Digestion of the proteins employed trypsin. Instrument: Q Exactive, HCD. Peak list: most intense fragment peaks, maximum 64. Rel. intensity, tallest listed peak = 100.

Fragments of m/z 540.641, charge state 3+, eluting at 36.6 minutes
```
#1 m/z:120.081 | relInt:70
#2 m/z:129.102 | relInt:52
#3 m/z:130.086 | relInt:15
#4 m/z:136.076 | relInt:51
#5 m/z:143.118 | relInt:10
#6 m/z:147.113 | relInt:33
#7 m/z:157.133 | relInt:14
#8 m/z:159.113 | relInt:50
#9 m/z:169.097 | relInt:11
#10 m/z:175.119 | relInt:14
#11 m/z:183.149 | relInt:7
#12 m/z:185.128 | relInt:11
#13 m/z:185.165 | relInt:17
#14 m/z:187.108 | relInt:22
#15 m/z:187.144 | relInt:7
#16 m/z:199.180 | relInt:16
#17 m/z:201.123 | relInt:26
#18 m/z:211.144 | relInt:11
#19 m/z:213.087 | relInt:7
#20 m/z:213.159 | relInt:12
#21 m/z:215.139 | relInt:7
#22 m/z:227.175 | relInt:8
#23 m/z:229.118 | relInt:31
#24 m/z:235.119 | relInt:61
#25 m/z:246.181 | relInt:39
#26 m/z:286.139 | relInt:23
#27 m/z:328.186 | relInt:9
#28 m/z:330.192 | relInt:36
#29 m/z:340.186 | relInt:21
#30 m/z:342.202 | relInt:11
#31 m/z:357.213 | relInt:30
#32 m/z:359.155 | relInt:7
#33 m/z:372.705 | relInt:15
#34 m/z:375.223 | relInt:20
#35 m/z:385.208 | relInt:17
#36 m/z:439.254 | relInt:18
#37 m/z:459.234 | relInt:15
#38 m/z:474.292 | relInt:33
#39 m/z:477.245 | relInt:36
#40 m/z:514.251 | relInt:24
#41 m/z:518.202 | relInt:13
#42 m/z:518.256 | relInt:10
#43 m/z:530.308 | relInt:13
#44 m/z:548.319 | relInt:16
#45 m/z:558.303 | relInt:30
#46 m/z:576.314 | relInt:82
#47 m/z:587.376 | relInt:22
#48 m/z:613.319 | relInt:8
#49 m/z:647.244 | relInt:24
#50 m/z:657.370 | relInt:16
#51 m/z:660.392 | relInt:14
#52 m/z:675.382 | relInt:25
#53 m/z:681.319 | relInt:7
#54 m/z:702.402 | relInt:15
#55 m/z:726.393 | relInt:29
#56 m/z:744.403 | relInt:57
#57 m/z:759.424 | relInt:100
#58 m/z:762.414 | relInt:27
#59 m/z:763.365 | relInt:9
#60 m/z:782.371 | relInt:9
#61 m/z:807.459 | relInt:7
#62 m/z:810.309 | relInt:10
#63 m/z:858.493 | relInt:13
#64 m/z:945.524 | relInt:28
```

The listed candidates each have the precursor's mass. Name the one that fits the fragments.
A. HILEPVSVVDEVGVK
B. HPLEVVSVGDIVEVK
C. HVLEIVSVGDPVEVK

Choice B, HPLEVVSVGDIVEVK. Looking at matched b and y ions, we get 2 for A, 14 for B and 5 for C.

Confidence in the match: 99%
Annotation:
y(1)-H2O: 129.102
y(1)-NH3: 130.086
y(1): 147.113
int(VS-CO): 159.113
int(VS-H2O): 169.097
int(PL-CO): 183.149
int(IV-CO): 185.165
int(VS): 187.108
int(EV-CO): 201.123
int(PL): 211.144
int(IV): 213.159
int(EV): 229.118
b(2): 235.119
y(2): 246.181
int(GDI): 286.139
int(EVV): 328.186
b(3)-H2O: 330.192
int(PLE): 340.186
int(LEV): 342.202
y(3)-H2O: 357.213
int(SVGD): 359.155
b(7)-H2O++: 372.705
y(3): 375.223
int(VGDI): 385.208
int(PLEV): 439.254
b(4)-H2O: 459.234
y(4): 474.292
b(4): 477.245
a(5): 548.319
b(5)-H2O: 558.303
b(5): 576.314
y(5): 587.376
b(6)-H2O: 657.370
b(6): 675.382
y(6): 702.402
b(7)-H2O: 744.403
y(7): 759.424
b(7): 762.414
y(8): 858.493
y(9): 945.524